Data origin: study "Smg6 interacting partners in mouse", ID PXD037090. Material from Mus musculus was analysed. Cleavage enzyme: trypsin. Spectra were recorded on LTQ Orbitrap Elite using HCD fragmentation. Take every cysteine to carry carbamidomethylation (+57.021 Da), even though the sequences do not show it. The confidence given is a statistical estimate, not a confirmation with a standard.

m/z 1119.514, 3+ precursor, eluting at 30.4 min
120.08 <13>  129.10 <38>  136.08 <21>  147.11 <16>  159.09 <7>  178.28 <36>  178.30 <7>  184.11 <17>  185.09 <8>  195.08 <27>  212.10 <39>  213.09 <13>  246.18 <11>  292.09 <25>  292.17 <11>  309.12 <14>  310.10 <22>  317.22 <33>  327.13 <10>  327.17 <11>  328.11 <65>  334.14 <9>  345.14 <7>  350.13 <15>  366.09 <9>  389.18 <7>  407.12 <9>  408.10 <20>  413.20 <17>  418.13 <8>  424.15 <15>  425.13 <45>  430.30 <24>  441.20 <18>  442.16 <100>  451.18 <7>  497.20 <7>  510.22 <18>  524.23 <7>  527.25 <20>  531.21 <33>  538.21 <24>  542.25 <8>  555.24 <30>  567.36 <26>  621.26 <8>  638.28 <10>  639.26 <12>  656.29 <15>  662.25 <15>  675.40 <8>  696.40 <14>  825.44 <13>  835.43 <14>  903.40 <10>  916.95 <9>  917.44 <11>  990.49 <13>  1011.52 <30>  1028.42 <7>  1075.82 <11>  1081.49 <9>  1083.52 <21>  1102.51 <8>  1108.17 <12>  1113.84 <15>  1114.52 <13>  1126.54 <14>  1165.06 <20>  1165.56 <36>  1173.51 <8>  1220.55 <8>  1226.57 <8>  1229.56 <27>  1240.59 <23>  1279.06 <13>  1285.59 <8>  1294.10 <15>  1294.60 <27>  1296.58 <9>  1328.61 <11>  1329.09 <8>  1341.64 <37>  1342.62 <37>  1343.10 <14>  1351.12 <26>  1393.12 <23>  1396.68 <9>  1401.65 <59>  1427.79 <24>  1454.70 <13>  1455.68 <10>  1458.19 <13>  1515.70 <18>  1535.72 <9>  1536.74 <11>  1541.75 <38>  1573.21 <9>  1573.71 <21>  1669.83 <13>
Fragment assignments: y1+ +K (147.11); y2+ +V (246.18); y3+ +A (317.22); y4+ +L (430.30); y5+ +H (567.36); y6+ +E (696.40); y7+ +E (825.44); y8+ +W (1011.52); y9+ +D (1126.54); y10+ +N (1240.59); y11+ +T (1341.64); y12+ +L (1454.70); y13+ +S (1541.75); y14+ +K (1669.83); y14++ (835.43); y15++ +Y (916.95); y16++ +F (990.49); y18++ +GE (1083.52); y19++ +Y (1165.06); y20++ +E (1229.56); y21++ +E (1294.10); y22++ +N (1351.12); y23++ +T (1401.65); y24++ +I (1458.19); y25++ +D (1515.70); y26++ +D (1573.21); y27+++ +P (1081.49); b2+ +NP (212.10); b3+ +D (327.13); b4+ +D (442.16); b5+ +I (555.24); b6+ +T (656.29); b9+ +NEE (1028.42); b20++ (1173.51); y1-H2O+ (129.10); y21-NH3++ (1285.59); y22-NH3++ (1342.62); y23-NH3++ (1393.12); b2-NH3+ (195.08); b3-H2O+ (309.12); b3-NH3+ (310.10); b4-H2O+ (424.15); b4-NH3+ (425.13); b5-NH3+ (538.21); b6-H2O+ (638.28); b6-NH3+ (639.26); a2+ (184.11); a5+ (527.25); parent-NH3+++ (1113.84); internal PD-CO (185.09); internal PD (213.09); internal YK (292.17); internal PDD (328.11); internal GEF (334.14); internal TNE (345.14); internal EYG (350.13); internal PDDI (441.20); internal YGEF (497.20); internal PDDIT (542.25); F immonium (120.08); Y immonium (136.08); W immonium (159.09); y19++ isotope (1165.56); y21++ isotope (1294.60); y26++ isotope (1573.71)
Best hit: NPDDITNEEYGEFYKSLTNDWEEHLAVK
Confidence: very strong, 99%
Modified residues: none; Chemical formula: C149H214N36O53; Calculated monoisotopic mass: 3355.5157 Da; Share of listed intensity explained: 76%; From protein: Heat shock protein HSP 90-alpha (Hsp90aa1, P07901); Position in protein: 301-328; Order not fixed by the main ion series: G11-E12